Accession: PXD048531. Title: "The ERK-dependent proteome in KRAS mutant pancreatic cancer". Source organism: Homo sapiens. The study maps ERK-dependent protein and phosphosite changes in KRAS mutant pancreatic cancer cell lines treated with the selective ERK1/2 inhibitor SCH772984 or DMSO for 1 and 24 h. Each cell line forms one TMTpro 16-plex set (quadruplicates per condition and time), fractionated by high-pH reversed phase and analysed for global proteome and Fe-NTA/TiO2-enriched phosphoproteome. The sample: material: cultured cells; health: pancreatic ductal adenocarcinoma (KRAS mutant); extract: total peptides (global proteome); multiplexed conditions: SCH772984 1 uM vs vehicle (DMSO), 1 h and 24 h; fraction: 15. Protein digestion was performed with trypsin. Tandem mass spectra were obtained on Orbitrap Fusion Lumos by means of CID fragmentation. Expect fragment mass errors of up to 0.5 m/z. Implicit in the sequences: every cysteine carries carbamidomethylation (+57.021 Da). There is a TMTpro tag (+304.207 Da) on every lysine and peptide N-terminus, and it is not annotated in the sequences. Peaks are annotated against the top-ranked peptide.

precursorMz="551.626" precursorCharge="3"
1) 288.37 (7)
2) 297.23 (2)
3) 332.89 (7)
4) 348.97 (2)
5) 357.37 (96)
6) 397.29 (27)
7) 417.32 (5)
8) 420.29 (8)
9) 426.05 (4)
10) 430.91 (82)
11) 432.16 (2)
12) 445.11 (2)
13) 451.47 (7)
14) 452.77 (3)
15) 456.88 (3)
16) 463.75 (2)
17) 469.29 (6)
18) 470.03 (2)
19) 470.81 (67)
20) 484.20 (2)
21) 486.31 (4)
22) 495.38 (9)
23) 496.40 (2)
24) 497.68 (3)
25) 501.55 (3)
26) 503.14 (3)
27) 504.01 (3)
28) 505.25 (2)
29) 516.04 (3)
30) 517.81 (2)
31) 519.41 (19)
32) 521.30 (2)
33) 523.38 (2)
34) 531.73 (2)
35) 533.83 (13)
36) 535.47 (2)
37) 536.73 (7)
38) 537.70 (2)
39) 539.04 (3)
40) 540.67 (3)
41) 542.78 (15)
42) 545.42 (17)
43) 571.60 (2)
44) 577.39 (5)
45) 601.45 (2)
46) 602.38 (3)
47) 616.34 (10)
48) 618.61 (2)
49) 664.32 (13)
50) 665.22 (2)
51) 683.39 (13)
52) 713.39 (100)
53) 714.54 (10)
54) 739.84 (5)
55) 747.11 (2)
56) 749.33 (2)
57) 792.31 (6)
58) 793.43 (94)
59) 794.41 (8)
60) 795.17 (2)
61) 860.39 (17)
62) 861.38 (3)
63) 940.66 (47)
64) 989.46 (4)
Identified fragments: y2 +LR at 288.37, y3 +E at 417.32, y4 +Q at 545.42, y5 +A at 616.34, y6 +P at 713.39, y6++ at 357.37, y7 +F at 860.39, y7++ at 430.91, y8 +E at 989.46, y8++ at 495.38, b1 +D at 420.29, b3 +ML at 664.32, b4 +E at 793.43, b4++ at 397.29, b5 +F at 940.66, b5++ at 470.81, b6++ +P at 519.41, b9++ +AQE at 683.39, y9-H2O++ at 542.78, a2 at 523.38, b3 M+1 at 665.22, y6 M+1 at 714.54, b4 M+1 at 794.41, y7 M+1 at 861.38
Sequence: DMLEFPAQELR
Conf.: confident
Lower-ranked matches: none
Modified residues: only the fixed ones; Formula: C67[13C]7H118N16[15N]2O22S; Calculated mass: 1651.8564 Da; Cleavages seen: 8 of 10; Source protein: Transcription elongation factor SPT5 (SUPT5H, O00267); Protein positions: 459-469; Observed mass: 1651.856 Da; Order not fixed by the main ion series: M2-L3, L10-R11